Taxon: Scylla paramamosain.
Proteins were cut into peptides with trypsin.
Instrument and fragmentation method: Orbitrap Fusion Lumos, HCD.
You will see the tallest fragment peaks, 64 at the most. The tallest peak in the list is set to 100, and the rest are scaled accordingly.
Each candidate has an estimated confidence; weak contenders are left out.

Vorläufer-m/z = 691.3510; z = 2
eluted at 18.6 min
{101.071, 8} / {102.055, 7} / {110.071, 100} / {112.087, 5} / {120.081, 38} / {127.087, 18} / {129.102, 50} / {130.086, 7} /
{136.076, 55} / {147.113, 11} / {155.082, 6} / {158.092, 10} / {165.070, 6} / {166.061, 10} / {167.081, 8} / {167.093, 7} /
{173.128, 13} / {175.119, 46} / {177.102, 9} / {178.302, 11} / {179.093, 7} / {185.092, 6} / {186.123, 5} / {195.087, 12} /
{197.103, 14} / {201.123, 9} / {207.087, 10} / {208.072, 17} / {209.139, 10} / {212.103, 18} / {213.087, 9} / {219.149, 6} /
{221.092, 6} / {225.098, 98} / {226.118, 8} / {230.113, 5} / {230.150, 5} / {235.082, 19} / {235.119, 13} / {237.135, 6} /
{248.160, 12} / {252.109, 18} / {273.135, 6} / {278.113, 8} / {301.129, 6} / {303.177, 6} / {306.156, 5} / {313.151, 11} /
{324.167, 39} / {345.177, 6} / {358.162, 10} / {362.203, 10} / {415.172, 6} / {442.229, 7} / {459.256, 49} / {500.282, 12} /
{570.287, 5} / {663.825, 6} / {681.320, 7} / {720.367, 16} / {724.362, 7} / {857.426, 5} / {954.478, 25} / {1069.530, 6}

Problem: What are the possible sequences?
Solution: SHVIEDLEPNTK, 99%

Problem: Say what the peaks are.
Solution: Imm-E (102.055), Imm-H (110.071), y1-H2O (129.102), y1-NH3 (130.086), y1 (147.113), a2 (197.103), b2-H2O (207.087), b2 (225.098), y2-H2O (230.150), y2 (248.160), b3-H2O (306.156), int PNT (313.151), b3 (324.167), y3-NH3 (345.177), int IED (358.162), y3 (362.203), y4-NH3 (442.229), y4 (459.256), y5-H2O (570.287), b6 (681.320)

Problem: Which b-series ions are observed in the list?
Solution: b2, b3 and b6.

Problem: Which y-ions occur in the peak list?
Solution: y1, y2, y3 and y4.

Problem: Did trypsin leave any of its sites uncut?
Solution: The peptide contains none.